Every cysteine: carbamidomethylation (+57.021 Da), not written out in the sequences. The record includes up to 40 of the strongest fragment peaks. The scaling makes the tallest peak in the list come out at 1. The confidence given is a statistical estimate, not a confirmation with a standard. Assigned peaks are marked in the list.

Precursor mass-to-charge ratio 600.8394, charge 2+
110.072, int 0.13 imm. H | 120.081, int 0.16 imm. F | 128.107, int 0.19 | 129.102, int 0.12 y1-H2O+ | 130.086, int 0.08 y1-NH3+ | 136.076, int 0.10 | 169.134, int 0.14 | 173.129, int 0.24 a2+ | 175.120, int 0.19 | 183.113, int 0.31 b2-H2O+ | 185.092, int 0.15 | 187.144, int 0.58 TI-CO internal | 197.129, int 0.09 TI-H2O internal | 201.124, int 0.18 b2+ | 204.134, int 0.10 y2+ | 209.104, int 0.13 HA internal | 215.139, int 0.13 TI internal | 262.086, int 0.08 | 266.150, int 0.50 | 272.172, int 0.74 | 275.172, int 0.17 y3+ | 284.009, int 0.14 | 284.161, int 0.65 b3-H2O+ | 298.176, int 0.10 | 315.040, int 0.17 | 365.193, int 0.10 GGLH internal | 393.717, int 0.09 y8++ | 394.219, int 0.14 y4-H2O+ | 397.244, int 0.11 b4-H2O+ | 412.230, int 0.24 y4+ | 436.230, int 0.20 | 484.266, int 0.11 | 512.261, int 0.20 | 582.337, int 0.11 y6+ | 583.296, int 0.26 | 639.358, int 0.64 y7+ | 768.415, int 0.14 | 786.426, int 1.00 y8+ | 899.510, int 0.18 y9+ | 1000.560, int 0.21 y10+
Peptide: VTTIFGGLHAGK
How sure: 0.99
Modified residues: none
Molecular formula: C55H89N15O15
Error: -1.7 ppm
Intensity explained: 63%
Precursor neutral mass: 1199.664 Da

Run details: Sample from Homo sapiens. Fragmentation was carried out by HCD.